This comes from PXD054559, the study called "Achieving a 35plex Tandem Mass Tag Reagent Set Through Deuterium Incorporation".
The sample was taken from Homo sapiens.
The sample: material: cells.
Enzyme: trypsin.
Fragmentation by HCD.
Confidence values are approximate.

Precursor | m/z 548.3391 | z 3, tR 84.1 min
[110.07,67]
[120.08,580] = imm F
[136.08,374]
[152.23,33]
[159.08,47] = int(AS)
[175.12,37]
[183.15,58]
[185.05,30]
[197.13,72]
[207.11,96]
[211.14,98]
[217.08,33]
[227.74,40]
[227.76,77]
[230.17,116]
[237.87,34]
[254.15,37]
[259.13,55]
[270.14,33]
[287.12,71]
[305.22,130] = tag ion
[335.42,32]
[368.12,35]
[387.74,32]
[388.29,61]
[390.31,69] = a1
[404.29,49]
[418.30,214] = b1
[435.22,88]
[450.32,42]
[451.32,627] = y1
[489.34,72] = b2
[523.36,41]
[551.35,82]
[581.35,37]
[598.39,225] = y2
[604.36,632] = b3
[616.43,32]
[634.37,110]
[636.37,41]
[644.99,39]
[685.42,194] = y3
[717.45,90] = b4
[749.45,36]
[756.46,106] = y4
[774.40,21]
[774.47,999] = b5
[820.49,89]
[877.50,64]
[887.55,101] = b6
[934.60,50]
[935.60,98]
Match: (+304.21)-IADLGLASFK(+304.21) (very high)
Monoisotopic mass: 1641.9951 Da
Error: +0.2 ppm
Explained intensity: 63%
Order taken from the database: none